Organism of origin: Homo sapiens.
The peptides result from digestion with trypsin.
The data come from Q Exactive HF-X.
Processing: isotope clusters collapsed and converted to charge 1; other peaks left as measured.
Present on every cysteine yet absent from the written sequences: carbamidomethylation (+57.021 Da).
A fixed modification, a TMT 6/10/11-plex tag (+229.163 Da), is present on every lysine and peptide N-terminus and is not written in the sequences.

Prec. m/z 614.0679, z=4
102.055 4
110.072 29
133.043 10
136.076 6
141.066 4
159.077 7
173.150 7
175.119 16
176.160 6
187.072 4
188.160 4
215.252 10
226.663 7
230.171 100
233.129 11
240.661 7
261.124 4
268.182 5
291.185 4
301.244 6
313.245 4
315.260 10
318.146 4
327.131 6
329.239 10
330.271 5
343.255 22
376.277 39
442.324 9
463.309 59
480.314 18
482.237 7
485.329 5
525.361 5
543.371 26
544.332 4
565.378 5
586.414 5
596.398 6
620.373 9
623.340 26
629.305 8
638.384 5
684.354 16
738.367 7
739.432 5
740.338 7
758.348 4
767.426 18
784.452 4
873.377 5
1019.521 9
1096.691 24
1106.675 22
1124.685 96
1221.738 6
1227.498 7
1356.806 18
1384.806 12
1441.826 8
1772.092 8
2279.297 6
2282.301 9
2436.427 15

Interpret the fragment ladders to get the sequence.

Neutral precursor mass: 2452.242 Da, from m/z 614.0679 at charge 4+.

y series | from C-terminus | start H2O + H+ (19.018):
y1 376.277: +357.259 = K(+229.16)
y2 463.309: +87.032 = S
y3 623.340: +160.031 = C(+57.02)
y4 738.367: +115.027 = D
How far from the last y ion to MH+? 1714.88 = an unassigned stretch

Beginning at a proton (1.007), read the b ions from the N-terminus:
b1 343.255: +342.248 = L/I with the terminal +229.16
b2 480.314: +137.059 = H
b4 638.384: +158.070 = perhaps A + S, or G + T (order unknown)
b5 767.426: +129.042 = E
b6 1124.685: +357.259 = K(+229.16)
b7 1221.738: +97.053 = P
b8 1384.806: +163.068 = Y
b9 1441.826: +57.020 = G

Between the cleavages of b 1441.826 and y 738.367, by the precursor mass: 274.06 = perhaps C(+57.02) + N (order unknown)

Reading, N- to C-terminus: LH[158.070]EKPYG[274.06]DCSK (unresolved stretches are given as masses). L is written for L/I.

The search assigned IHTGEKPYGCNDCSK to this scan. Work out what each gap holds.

158.070 Da is TG, whose residues add up to 158.069.
274.06 Da is C[Carbamidomethyl]N, whose residues add up to 274.074.
The whole peptide comes to 2452.245 Da, against 2452.242 measured.

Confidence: very strong
Fragment ions: 102.055 is immonium E | 110.072 is immonium H | 133.043 is immonium C(cam) | 136.076 is immonium Y | 141.066 is int TG-H2O | 159.077 is int TG | 187.072 is int GE | 230.171 is tag ion | 233.129 is int PY-CO | 240.661 is b2++ | 261.124 is int PY | 291.185 is b3++ | 315.260 is a1+ | 318.146 is int PYG | 343.255 is b1+ | 376.277 is y1+ | 463.309 is y2+ | 480.314 is b2+ | 544.332 is int GEK | 620.373 is b4-H2O+ | 623.340 is y3+ | 638.384 is b4+ | 738.367 is y4+ | 739.432 is a5+ | 767.426 is b5+ | 1096.691 is a6+ | 1106.675 is b6-H2O+ | 1124.685 is b6+ | 1221.738 is b7+ | 1356.806 is a8+ | 1384.806 is b8+ | 1441.826 is b9+